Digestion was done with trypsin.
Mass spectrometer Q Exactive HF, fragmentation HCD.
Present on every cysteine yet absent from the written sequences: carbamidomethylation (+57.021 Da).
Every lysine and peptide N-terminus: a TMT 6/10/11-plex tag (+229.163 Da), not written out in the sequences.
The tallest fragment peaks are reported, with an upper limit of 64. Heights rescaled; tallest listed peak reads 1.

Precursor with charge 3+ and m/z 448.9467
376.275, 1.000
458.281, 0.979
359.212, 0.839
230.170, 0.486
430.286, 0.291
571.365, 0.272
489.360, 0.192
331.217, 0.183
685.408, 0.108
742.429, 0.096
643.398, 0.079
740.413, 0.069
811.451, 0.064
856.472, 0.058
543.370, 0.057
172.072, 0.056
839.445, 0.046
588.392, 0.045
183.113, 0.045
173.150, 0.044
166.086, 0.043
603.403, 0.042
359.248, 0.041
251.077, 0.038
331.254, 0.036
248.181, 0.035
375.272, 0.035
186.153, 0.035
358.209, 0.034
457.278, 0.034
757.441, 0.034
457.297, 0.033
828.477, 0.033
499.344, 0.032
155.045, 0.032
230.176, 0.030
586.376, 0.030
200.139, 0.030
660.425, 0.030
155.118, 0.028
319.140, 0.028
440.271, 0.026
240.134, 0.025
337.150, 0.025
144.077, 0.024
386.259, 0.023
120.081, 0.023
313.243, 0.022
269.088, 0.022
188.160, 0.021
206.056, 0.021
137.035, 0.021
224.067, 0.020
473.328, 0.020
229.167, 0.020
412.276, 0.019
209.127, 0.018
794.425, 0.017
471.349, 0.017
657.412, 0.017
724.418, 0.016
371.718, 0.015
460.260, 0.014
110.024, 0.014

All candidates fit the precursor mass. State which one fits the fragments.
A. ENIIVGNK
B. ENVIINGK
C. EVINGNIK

EVINGNIK, candidate C. Matches (b and y ions) = 2 for A, 4 for B and 10 for C.

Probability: 99%
Fragment assignments:
| m/z | ion |
|---|---|
| 144.08 | internal NG-CO |
| 172.07 | internal NG |
| 230.17 | tag ion |
| 331.22 | a1 |
| 359.21 | b1 |
| 359.25 | y1-NH3 |
| 376.28 | y1 |
| 430.29 | a2 |
| 440.27 | b2-H2O |
| 458.28 | b2 |
| 471.35 | y2-H2O |
| 489.36 | y2 |
| 543.37 | a3 |
| 571.37 | b3 |
| 586.38 | y3-NH3 |
| 603.40 | y3 |
| 643.40 | y4-NH3 |
| 657.41 | a4 |
| 660.43 | y4 |
| 685.41 | b4 |
| 724.42 | b5-H2O |
| 742.43 | b5 |
| 757.44 | y5-NH3 |
| 828.48 | a6 |
| 839.45 | b6-NH3 |
| 856.47 | b6 |